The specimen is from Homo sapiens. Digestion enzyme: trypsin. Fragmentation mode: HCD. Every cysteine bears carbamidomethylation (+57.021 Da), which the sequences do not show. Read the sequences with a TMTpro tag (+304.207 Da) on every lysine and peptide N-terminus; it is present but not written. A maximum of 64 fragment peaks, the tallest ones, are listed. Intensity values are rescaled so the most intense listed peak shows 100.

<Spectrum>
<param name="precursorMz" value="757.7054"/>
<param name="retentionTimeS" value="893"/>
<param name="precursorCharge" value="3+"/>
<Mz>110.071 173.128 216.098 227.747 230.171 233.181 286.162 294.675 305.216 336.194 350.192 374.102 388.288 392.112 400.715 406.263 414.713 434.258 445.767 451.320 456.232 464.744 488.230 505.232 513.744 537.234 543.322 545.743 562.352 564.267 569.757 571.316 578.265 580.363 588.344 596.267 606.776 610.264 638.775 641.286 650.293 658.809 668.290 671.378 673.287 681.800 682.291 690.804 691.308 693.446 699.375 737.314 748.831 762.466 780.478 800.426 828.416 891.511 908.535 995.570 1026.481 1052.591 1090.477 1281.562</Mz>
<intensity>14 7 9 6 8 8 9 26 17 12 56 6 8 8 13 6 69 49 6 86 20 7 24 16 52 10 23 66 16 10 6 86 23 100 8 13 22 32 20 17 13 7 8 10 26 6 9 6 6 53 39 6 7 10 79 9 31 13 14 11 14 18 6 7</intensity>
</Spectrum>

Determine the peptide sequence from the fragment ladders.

Precursor m/z 757.7054, charge 3+, neutral mass 2270.094 Da.

Here is the y series, read from the C-terminus and starting from water plus a proton (19.018):
y1 451.320: +432.302 = K(+304.21)
y2 580.363: +129.043 = E
y3 693.446: +113.083 = L/I
y4 780.478: +87.032 = S
y5 908.535: +128.057 = Q
y6 995.570: +87.035 = S
y7 1052.591: +57.021 = G
Remaining mass between the last y ion and MH+: 1218.51 = a gap of unknown composition

b fragments, read from the N-terminus, starting with one proton (1.007):
b1 434.258: +433.251 = E with the terminal +304.21
b2 571.316: +137.058 = H
b3 699.375: +128.059 = Q
b4 828.416: +129.041 = E
b6 1090.477: +262.061 = possibly D + M(+15.99), or M + M

Between the cleavages of b 1090.477 and y 1052.591, by the precursor mass: 129.04 = E

Sequence with mass gaps: EHQE[262.061 Da]EGSQSLEK. Mass does not tell L from I, so L stands for either.

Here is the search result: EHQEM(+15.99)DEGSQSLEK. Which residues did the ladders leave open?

262.061: M(+15.99)D, 262.062 by calculation
Calculated mass 2270.098 Da; observed 2270.094 Da.

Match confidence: very strong
Assignments: 110.071 [imm. H] | 216.098 [internal SQ] | 286.162 [b2++] | 305.216 [whole tag] | 350.192 [b3++] | 374.102 [internal EM(+15.99)D-H2O] | 392.112 [internal EM(+15.99)D] | 406.263 [a1+] | 414.713 [b4++] | 434.258 [b1+] | 445.767 [y5-H2O++] | 451.320 [y1+] | 488.230 [b5++] | 537.234 [b6-NH3++] | 543.322 [a2+] | 545.743 [b6++] | 562.352 [y2-H2O+] | 571.316 [b2+] | 580.363 [y2+] | 610.264 [b7++] | 638.775 [b8++] | 671.378 [a3+] | 673.287 [b9-H2O++] | 682.291 [b9++] | 693.446 [y3+] | 699.375 [b3+] | 737.314 [b10-H2O++] | 762.466 [y4-H2O+] | 780.478 [y4+] | 800.426 [a4+] | 828.416 [b4+] | 891.511 [y5-NH3+] | 908.535 [y5+] | 995.570 [y6+] | 1026.481 [b6-CH4SO+] | 1052.591 [y7+] | 1090.477 [b6+]